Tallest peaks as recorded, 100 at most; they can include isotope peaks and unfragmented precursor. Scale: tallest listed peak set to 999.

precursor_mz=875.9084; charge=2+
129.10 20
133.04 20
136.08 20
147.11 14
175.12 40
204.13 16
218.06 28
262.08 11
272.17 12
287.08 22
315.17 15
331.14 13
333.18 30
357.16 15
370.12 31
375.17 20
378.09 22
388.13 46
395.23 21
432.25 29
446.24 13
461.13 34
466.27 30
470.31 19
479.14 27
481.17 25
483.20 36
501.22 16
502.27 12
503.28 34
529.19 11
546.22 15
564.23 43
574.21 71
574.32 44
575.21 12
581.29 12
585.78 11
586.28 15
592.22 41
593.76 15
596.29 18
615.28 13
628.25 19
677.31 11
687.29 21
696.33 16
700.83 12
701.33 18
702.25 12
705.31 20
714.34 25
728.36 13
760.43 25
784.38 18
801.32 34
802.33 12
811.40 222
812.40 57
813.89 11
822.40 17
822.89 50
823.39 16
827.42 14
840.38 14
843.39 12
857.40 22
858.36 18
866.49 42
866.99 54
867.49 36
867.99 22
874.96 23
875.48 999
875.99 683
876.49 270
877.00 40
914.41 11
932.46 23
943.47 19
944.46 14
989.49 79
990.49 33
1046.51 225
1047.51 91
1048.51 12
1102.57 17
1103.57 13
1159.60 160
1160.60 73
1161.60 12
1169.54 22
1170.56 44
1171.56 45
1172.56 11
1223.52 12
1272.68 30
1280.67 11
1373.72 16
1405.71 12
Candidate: GC[+57.0215]C[+57.0215]TIIGGGDSVAAVE[+57.0215]K 75%
Precursor neutral mass: 1749.802 Da
Fragment ions:
129.10	y(1)-H2O
133.04	imm. C(cam)
147.11	y(1)
218.06	b(2)
315.17	y(2)-H2O
333.18	y(2)
357.16	int. C[+57.0215]TI-H2O
375.17	int. C[+57.0215]TI
378.09	b(3)
432.25	y(3)
461.13	b(4)-H2O
479.14	b(4)
503.28	y(4)
564.23	a(5)
574.21	b(5)-H2O
574.32	y(5)
575.21	b(5)-H2O 13C
592.22	b(5)
677.31	a(6)
687.29	b(6)-H2O
705.31	b(6)
760.43	y(7)
858.36	b(9)-H2O
932.46	y(9)
989.49	y(10)
990.49	y(10) 13C
1046.51	y(11)
1047.51	y(11) 13C
1048.51	y(11) 13C2
1159.60	y(12)
1160.60	y(12) 13C
1161.60	y(12) 13C2
1272.68	y(13)
1373.72	y(14)

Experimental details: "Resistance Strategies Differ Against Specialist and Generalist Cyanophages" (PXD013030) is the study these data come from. The sample: organism: Synechococcus; treatment: cyanophage infection. The peptides result from digestion with trypsin. Data were collected with HCD fragmentation on Q Exactive.